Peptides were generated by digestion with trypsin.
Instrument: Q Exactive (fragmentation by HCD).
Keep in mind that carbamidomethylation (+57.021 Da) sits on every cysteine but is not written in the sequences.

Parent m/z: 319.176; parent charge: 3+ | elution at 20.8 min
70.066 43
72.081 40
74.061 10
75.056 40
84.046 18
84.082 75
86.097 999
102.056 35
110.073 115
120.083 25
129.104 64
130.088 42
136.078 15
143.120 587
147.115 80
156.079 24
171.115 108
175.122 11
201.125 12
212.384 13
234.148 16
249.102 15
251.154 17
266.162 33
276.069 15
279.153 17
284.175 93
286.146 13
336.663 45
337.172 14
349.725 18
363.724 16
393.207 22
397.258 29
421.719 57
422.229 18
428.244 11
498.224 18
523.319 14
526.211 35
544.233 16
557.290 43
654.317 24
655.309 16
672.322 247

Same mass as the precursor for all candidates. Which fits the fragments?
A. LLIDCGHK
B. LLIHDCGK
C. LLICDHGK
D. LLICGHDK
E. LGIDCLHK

E, which is LGIDCLHK.

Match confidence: confident
Identified fragments: 147.115 [y1], 74.061 [y1++], 284.175 [y2], 397.258 [y3], 557.290 [y4], 279.153 [y4++], 672.322 [y5], 336.663 [y5++], 393.207 [y6++], 421.719 [y7++], 171.115 [b2], 129.104 [y1-H2O], 130.088 [y1-NH3], 266.162 [y2-H2O], 654.317 [y5-H2O], 143.120 [a2], 251.154 [int. LH], 276.069 [int. DC], 526.211 [int. DCLH], 84.082 [K-NH3 immonium], 86.097 [L/I immonium], 110.073 [H immonium]